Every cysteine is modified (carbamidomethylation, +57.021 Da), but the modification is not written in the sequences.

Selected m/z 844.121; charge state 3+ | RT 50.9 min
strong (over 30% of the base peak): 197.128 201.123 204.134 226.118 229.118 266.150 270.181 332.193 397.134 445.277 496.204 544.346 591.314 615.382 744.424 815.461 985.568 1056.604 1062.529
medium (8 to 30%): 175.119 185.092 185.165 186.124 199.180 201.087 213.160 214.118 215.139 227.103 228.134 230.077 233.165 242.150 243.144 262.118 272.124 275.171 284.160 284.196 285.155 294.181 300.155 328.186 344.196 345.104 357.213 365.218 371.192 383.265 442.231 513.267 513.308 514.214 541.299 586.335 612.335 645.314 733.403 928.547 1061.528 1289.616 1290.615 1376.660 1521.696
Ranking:
- FNKPVFLDNDANVAGLAEAVLGAGK 99%
Modifications: none | Molecular formula: C114H180N30O35 | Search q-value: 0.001 | Observed mass: 2529.341 Da
Peak annotations:
204.134 y(2)
275.171 y(3)
332.193 y(4)
445.277 y(5)
544.346 y(6)
615.382 y(7)
744.424 y(8)
815.461 y(9)
928.547 y(10)
985.568 y(11)
1056.604 y(12)
262.118 b(2)
586.335 b(5)
733.403 b(6)
186.124 y(2)-H2O
285.155 b(5)-NH3 2+
228.134 VAG internal
242.150 AGL internal
270.181 VLG internal
272.124 AEA internal
284.196 AVL internal
300.155 EAV internal
344.196 PVF internal
345.104 DND internal
371.192 GLAE internal

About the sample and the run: Digestion was done with trypsin. Fragmentation was carried out by HCD, with Q Exactive as the instrument.